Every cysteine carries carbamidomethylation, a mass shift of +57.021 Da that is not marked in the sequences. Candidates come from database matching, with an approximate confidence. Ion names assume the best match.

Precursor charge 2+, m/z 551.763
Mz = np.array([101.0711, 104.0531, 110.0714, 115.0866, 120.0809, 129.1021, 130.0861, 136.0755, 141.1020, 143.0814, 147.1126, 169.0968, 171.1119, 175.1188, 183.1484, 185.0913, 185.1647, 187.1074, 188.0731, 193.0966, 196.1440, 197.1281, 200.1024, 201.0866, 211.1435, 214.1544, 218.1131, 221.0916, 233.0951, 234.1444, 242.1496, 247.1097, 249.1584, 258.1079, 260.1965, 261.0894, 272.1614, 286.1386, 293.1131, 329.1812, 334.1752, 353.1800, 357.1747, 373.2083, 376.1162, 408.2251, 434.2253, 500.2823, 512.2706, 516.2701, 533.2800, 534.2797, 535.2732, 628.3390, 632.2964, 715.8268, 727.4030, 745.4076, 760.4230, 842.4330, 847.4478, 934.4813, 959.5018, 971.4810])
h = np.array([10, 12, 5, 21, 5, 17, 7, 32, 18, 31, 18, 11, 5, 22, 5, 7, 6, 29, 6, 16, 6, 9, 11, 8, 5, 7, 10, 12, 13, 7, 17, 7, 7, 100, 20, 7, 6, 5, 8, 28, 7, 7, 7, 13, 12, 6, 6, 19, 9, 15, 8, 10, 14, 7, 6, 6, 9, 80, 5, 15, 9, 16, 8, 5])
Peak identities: [(101.0711, "Imm-Q"), (104.0531, "Imm-M"), (175.1188, "y1"), (233.0951, "a2"), (261.0894, "b2"), (376.1162, "b3"), (500.2823, "y4"), (628.3390, "y5"), (727.4030, "y6"), (842.4330, "y7"), (971.4810, "y8")]
Best hit: MEDVQPIDR (good)
Intensity explained: 15%
Precursor neutral mass: 1101.511 Da

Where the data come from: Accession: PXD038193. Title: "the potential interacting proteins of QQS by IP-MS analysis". The specimen is from Arabidopsis thaliana. Conditions of this sample: material: anthers; time: flower stage 12-15; genotype: wild type; extract: anti-FLAG immunoprecipitation. enzyme=trypsin. The spectra come from LTQ, and fragmentation was by HCD.